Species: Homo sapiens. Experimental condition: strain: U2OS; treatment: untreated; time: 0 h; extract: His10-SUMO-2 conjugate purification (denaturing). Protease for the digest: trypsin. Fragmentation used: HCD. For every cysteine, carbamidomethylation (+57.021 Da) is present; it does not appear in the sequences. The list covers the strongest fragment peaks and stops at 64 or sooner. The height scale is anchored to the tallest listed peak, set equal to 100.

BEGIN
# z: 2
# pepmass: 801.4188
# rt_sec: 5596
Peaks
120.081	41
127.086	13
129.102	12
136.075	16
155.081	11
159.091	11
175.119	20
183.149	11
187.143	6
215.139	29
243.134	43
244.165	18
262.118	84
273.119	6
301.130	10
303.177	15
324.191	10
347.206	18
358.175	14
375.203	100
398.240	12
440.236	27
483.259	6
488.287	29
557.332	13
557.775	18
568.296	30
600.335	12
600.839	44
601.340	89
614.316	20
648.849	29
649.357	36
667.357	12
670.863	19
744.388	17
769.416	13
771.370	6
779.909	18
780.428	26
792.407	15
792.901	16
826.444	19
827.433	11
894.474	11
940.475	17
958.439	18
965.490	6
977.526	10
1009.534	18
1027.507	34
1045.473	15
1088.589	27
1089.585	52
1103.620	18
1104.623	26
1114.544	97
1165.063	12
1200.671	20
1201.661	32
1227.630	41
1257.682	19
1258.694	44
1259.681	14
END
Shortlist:
1. [+43.0058]-AFLLSSCLVQHQR - confident
Modified residues: carbamylation on the N-terminus; Chemical formula: C69H112N22O20S; Calculated monoisotopic mass: 1600.8144 Da; Precursor error: +5.4 ppm; Cleavages seen: 11 of 12; Organism: Homo sapiens; Precursor neutral mass: 1600.823 Da
Peak annotations:
- imm. F, 120.081
- y(1), 175.119
- b(2), 262.118
- y(2), 303.177
- a(3), 347.206
- b(3), 375.203
- y(3), 440.236
- b(4), 488.287
- y(9)^2+, 557.775
- y(4), 568.296
- y(10)^2+, 614.316
- y(5), 667.357
- y(11)^2+, 670.863
- y(12)^2+, 744.388
- parent-18^2+, 792.407
- parent-17^2+, 792.901
- y(7), 940.475
- y(8), 1027.507
- y(9), 1114.544
- y(10), 1227.630